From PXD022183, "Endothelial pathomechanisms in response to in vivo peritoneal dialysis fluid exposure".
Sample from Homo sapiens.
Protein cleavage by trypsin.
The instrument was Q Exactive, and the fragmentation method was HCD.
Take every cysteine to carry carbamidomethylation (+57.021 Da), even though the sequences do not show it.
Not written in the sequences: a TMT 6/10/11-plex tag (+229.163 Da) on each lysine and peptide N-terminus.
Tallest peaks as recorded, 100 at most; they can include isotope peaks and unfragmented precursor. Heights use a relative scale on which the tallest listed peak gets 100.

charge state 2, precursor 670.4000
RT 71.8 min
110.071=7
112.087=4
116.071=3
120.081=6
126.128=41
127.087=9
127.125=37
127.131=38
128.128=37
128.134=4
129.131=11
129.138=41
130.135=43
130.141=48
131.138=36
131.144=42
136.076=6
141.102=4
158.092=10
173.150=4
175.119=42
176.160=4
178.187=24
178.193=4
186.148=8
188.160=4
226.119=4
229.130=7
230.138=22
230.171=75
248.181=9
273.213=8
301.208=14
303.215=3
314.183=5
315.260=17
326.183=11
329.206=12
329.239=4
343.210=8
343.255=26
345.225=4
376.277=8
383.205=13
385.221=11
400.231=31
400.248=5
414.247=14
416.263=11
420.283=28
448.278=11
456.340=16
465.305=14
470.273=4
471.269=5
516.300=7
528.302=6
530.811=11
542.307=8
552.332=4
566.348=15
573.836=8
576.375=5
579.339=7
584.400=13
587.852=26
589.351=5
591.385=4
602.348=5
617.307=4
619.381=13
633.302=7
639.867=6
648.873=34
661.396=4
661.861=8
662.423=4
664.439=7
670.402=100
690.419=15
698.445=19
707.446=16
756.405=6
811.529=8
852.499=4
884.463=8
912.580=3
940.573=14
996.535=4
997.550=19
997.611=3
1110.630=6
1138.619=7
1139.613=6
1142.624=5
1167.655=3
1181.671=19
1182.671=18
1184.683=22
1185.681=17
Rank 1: ILQNLAGEPR - confident, 98%
Modified residues: only the fixed ones; Calculated mass: 1338.7822 Da; Error: +2.4 ppm; Intensity explained: 53%; Protein's organism: Homo sapiens; Precursor neutral mass: 1338.785 Da; Residues whose order the peaks leave open: A6-P9
Explained peaks: 112.087: R-17 immonium; 126.128: reporter ion; 127.125: reporter ion; 127.131: reporter ion; 128.128: reporter ion; 128.134: reporter ion; 129.131: reporter ion; 129.138: reporter ion; 130.135: reporter ion; 130.141: reporter ion; 131.138: reporter ion; 131.144: reporter ion; 158.092: y1-17; 175.119: y1; 230.171: tag ion; 315.260: a1; 343.255: b1; 383.205: y3-18; 456.340: b2; 584.400: b3; 661.396: parent-18^2; 670.402: parent^2; 698.445: b4; 756.405: y7; 811.529: b5; 884.463: y8; 997.550: y9